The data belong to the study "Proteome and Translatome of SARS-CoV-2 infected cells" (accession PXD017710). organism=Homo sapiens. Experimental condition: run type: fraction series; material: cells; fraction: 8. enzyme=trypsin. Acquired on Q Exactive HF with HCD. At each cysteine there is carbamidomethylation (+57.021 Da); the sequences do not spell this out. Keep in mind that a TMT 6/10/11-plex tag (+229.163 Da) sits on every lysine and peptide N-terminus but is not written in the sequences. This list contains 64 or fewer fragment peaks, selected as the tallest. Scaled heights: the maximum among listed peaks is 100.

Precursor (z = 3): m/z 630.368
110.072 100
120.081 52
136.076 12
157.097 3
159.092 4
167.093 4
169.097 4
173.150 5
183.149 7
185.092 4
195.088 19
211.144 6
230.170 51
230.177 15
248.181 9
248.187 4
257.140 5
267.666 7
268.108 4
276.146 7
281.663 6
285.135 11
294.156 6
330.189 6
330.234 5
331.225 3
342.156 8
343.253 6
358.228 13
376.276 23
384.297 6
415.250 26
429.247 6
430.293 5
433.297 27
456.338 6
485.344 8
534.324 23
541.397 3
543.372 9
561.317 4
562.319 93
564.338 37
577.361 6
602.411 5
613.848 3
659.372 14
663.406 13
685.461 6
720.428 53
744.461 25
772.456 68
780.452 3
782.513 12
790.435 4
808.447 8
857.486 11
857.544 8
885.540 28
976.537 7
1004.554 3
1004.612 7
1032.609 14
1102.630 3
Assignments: y1 = 376.28; y2 = 433.30; y3 = 564.34; y4 = 663.41; y5 = 720.43; y6 = 857.49; y6++ = 429.25; y7 = 1004.55; b1 = 358.23; b2 = 415.25; b3 = 562.32; b4 = 659.37; b5 = 772.46; b6 = 885.54; b7 = 1032.61; b9++ = 613.85; a1 = 330.23; a3 = 534.32; a5 = 744.46; a6 = 857.54; a7 = 1004.61; int. GV = 157.10; int. HG-CO = 167.09; int. PI-CO = 183.15; int. HG = 195.09; int. PI = 211.14; int. FH-CO = 257.14; int. FH = 285.14; int. HGV = 294.16; int. FHG = 342.16; H immonium = 110.07; F immonium = 120.08; intact tag = 230.17
Proposed peptides:
1. QGFPIIFHGVMGK (99%)
Modifications: only the fixed ones; Intensity explained: 80%; Bond coverage: 12 of 12; Order not fixed by the main ion series: none